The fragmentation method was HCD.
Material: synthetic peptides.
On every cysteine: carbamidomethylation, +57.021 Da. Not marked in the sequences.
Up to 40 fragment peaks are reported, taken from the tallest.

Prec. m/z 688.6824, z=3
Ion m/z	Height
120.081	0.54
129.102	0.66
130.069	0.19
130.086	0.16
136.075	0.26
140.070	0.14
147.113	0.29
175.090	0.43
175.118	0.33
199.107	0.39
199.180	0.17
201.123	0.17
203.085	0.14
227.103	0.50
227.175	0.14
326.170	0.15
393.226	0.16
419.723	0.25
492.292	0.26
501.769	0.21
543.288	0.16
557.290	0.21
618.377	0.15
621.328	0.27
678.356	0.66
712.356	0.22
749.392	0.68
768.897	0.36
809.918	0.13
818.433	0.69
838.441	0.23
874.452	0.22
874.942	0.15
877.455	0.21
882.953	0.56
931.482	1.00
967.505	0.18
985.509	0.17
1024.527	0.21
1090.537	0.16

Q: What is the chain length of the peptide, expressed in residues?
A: It contains 18 residues.

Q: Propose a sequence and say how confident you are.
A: MAPEVIRQDFQAGEVAFR
Posterior probability: 0.99

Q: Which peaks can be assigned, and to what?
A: 175.12 y1+, 393.23 y3+, 492.29 y4+, 621.33 y5+, 678.36 y6+, 749.39 y7+, 877.46 y8+, 1024.53 y9+, 712.36 y12++, 768.90 y13++, 818.43 y14++, 882.95 y15++, 931.48 y16++, 203.09 b2+, 809.92 y14-NH3++, 175.09 a2+, 199.11 int. PE-CO, 227.10 int. PE, 326.17 int. PEV, 120.08 imm(F)